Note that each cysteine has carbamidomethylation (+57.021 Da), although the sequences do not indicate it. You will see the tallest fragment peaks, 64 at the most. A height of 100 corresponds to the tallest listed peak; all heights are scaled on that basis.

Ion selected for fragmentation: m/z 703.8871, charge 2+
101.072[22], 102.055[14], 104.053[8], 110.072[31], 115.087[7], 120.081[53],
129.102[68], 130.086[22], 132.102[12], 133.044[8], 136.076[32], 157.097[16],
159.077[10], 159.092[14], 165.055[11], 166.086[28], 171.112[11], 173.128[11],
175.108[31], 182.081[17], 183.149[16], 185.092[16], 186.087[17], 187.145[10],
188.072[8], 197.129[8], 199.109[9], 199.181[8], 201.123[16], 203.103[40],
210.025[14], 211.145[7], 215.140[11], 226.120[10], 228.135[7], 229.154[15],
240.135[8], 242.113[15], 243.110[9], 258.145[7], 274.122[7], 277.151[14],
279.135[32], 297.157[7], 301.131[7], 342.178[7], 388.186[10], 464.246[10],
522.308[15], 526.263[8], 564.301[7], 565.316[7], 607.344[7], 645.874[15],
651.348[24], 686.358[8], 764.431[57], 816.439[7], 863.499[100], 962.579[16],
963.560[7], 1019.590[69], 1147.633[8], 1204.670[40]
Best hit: TTGQGVVLERSIF
P(correct): 99%
Modifications: none | Calculated monoisotopic mass: 1405.7565 Da | Intensity explained: 60% | Cleavages seen: 7 of 12 | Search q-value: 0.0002 | Protein match: NADH dehydrogenase [ubiquinone] 1 alpha subcomplex subunit 10, mitochondrial (NDUFA10, O95299) | Organism: Homo sapiens | Measured neutral mass: 1405.760 Da
Ion assignments: immonium Q (101.072), immonium E (102.055), immonium F (120.081), internal GV-CO (129.102), internal GV (157.097), internal TG (159.077), y1 (166.086), internal SI-CO (173.128), a2 (175.108), b2-H2O (185.092), internal GQ (186.087), internal SI (201.123), b2 (203.103), b3-H2O (242.113), internal GQG (243.110), internal GQGV (342.178), b4 (388.186), y4 (522.308), b6-H2O (526.263), y5 (651.348), y6 (764.431), y7 (863.499), y9 (1019.590), y11 (1204.670)

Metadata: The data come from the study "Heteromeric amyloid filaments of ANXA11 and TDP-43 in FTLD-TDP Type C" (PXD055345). Derived from Homo sapiens. The enzyme used for digestion was chymotrypsin. Fragmentation: HCD; instrument: Q Exactive Plus.